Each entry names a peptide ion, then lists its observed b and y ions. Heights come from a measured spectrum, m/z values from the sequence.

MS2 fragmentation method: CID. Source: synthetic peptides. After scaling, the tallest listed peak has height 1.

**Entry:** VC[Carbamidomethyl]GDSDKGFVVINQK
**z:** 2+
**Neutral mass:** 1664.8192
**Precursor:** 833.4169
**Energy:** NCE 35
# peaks
260.106;0.110 = b2,
275.171;0.060 = y2,
317.128;0.040 = b3,
381.658;0.040 = b7 2+,
389.214;0.490 = y3,
410.169;0.040 = b8 2+,
424.255;0.030 = y7 2+,
432.155;0.170 = b4,
452.766;0.030 = y8 2+,
483.703;0.070 = b9 2+,
502.298;0.760 = y4,
516.814;0.050 = y9 2+,
519.187;0.110 = b5,
533.237;0.070 = b10 2+,
574.327;0.170 = y10 2+,
582.771;0.110 = b11 2+,
601.367;0.740 = y5,
617.843;0.080 = y11 2+,
634.214;0.460 = b6,
639.313;0.140 = b12 2+,
675.357;0.090 = y12 2+,
696.335;0.080 = b13 2+,
700.435;0.460 = y6,
703.867;0.650 = y13 2+,
760.364;0.240 = b14 2+,
762.309;0.310 = b7,
783.883;0.490 = y14 2+,
819.330;0.230 = b8,
847.504;0.120 = y7,
904.525;0.970 = y8,
966.399;0.460 = b9,
1032.620;0.560 = y9,
1065.467;0.800 = b10,
1147.647;0.240 = y10,
1164.535;1.000 = b11,
1234.679;0.390 = y11,
1277.620;0.910 = b12,
1349.706;0.030 = y12,
1391.662;0.270 = b13,
1406.727;0.250 = y13,
1519.721;0.100 = b14,
1566.758;0.010 = y14
END

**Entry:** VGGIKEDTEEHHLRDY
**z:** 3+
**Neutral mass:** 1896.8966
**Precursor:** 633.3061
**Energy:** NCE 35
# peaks
214.119;0.067 = b3,
297.108;0.017 = y2,
327.203;0.050 = b4,
352.180;0.267 = y5 2+,
420.709;0.450 = y6 2+,
453.209;0.217 = y3,
455.298;0.033 = b5,
485.230;0.167 = y7 2+,
529.754;0.017 = b10 2+,
549.752;0.033 = y8 2+,
566.293;0.517 = y4,
584.340;0.200 = b6,
598.283;0.383 = b11 2+,
600.276;0.933 = y9 2+,
657.789;0.200 = y10 2+,
666.813;0.283 = b12 2+,
699.367;0.450 = b7,
703.352;0.817 = y5,
722.310;0.467 = y11 2+,
723.355;0.250 = b13 2+,
786.358;1.000 = y12 2+,
800.415;0.033 = b8,
801.405;0.183 = b14 2+,
840.411;0.150 = y6,
842.900;0.083 = y13 2+,
858.919;0.383 = b15 2+,
871.411;0.217 = y14 2+,
899.921;0.267 = y15 2+,
929.457;0.217 = b9,
969.454;0.067 = y7,
1058.500;0.217 = b10,
1195.559;0.100 = b11,
1199.544;0.033 = y9
END

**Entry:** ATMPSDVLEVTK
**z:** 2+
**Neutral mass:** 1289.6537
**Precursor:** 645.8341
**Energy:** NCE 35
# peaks
248.160;0.030 = y2,
304.133;0.020 = b3,
347.229;0.030 = y3,
401.185;0.020 = b4,
402.229;0.020 = y7 2+,
445.745;0.020 = y8 2+,
476.271;0.060 = y4,
488.217;0.020 = b5,
494.271;0.620 = y9 2+,
559.792;1.000 = y10 2+,
589.356;0.130 = y5,
603.244;0.060 = b6,
610.316;0.040 = y11 2+,
688.424;0.030 = y6,
702.313;0.040 = b7,
803.451;0.030 = y7,
815.397;0.030 = b8,
890.483;0.060 = y8,
944.439;0.030 = b9,
987.536;0.920 = y9,
1043.508;0.030 = b10,
1118.576;0.070 = y10,
1144.555;0.030 = b11
END